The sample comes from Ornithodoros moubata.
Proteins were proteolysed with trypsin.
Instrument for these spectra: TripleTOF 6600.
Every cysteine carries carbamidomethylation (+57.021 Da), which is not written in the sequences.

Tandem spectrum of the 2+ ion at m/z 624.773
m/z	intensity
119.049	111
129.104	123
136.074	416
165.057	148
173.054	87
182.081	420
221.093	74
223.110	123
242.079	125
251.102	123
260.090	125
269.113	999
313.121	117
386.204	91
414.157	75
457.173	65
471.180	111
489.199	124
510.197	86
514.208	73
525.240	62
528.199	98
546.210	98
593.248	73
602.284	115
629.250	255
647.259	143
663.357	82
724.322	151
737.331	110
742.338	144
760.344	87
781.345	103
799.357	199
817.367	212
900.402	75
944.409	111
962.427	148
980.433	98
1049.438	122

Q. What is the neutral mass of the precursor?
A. 1247.531 Da [(m/z − 1.00728) × 2].

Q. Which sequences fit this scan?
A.
1) DGSAGSATIGYSY (confidence 99%)

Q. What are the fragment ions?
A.
269.113 → y2
182.081 → y1
136.074 → Y immonium
629.250 → b8-H2O
817.367 → b10
799.357 → b10-H2O
962.427 → b11-H2O
742.338 → b9-H2O
647.259 → b8
242.079 → b3-H2O
260.090 → b3
489.199 → y4
251.102 → y2-H2O
1049.438 → b12-H2O
602.284 → y5
471.180 → y4-H2O
528.199 → b7-H2O
546.210 → b7
980.433 → b11
173.054 → b2
760.344 → b9
900.402 → y9-H2O
221.093 → int GY
457.173 → b6-H2O

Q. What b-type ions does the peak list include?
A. b2, b3, b7, b8, b9, b10 and b11.